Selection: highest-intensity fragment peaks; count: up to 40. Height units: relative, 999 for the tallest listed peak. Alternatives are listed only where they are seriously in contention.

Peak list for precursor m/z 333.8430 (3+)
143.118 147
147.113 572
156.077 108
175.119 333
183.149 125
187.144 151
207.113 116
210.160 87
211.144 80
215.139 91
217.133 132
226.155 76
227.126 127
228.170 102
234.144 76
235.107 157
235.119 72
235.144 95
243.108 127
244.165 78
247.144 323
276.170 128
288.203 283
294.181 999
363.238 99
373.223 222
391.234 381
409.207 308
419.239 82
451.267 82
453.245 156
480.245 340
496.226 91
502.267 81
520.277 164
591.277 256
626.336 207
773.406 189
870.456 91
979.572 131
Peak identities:
* 147.113 = y1
* 210.160 = b2-H2O
* 211.144 = b2-NH3
* 228.170 = b2
* 276.170 = y2-H2O
* 294.181 = y2
* 363.238 = a3
* 373.223 = b3-H2O
* 391.234 = b3
* 409.207 = y3
* 480.245 = y4
* 502.267 = b4-H2O
* 520.277 = b4
* 591.277 = y5-H2O
Potential peptides:
  KVYEADFK, 0.99
PTMs: none; Chemical formula: C47H70N10O14; Theoretical neutral mass: 998.5073 Da; Cleavages seen: 6 of 7; From protein: Transcription factor A, mitochondrial (Tfam, P40630); Residues: 96-103; Taxon: Mus musculus; Observed mass: 998.507 Da

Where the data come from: The sample under study is from Mus musculus. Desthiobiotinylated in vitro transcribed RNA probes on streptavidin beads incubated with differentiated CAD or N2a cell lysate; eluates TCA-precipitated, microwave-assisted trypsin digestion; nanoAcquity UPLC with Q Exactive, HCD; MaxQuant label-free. Sample details: material: RNA pull-down eluate from differentiated neuronal cell lysate; extract: desthiobiotinylated RNA affinity purification. The digesting enzyme was trypsin. Instrument = Q Exactive HF. The peak lists were processed by MaxQuant, which moves fragments of known charge to their 1+ m/z.